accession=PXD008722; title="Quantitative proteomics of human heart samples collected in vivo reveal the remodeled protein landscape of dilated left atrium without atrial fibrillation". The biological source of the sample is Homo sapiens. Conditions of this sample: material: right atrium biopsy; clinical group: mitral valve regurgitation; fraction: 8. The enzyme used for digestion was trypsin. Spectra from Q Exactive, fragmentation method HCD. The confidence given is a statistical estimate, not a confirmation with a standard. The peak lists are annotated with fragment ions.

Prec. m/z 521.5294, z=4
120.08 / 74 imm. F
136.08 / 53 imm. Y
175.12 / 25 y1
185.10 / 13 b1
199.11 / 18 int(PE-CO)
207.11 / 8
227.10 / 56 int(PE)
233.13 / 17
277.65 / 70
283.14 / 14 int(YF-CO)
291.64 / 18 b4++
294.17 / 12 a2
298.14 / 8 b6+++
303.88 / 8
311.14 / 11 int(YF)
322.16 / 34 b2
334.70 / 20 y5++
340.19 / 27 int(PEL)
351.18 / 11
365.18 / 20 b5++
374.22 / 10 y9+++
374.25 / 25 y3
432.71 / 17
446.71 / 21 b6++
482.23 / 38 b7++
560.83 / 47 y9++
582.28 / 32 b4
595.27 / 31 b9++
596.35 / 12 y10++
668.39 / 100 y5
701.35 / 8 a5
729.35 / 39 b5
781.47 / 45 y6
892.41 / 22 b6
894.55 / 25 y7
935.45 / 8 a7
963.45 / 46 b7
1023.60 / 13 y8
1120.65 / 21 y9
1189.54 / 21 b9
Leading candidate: [+27.9949]-RHPYFYAPELLFFAKR [85%]
Calculated mass: 2082.0840 Da
Mass error: +2.2 ppm
Explained intensity: 88%
Bonds covered: 12 of 15
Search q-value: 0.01
From protein: Albumin (ALB, P02768)
Position in protein: 169-184
Neutral mass: 2082.088 Da
Order taken from the database: P3-Y4, A14-K15